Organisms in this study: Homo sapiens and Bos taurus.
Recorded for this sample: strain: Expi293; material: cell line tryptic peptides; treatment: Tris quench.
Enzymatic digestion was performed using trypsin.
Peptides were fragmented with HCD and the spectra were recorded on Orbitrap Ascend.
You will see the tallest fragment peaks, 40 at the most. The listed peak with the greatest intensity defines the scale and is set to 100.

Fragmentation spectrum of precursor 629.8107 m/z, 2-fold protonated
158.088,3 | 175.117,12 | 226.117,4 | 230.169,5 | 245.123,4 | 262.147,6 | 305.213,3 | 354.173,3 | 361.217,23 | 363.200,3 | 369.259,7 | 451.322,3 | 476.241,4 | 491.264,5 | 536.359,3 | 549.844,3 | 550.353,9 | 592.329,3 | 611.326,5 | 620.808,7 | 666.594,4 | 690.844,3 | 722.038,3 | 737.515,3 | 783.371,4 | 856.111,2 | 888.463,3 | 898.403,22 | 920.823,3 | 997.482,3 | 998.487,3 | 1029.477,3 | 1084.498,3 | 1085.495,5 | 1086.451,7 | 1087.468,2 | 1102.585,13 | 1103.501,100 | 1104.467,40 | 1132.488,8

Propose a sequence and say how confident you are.
[TMTpro]-GEYEDVSR
Match probability: 0.98

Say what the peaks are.
158.088 y1-NH3; 175.117 y1; 245.123 y2-NH3; 262.147 y2; 305.213 intact tag; 361.217 y3; 476.241 y4; 620.808 precursor-H2O^2+; 783.371 b4; 898.403 b5; 997.482 b6; 998.487 b6 M+1; 1084.498 b7

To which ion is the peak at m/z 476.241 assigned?
Peak m/z 476.241 -> y4: the last 4 residues (DVSR), charge 1+.

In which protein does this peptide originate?
Tubulin-folding cofactor B (TBCB, Q99426, Homo sapiens), residues 96 to 103.

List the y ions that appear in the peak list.
y1, y2, y3 and y4.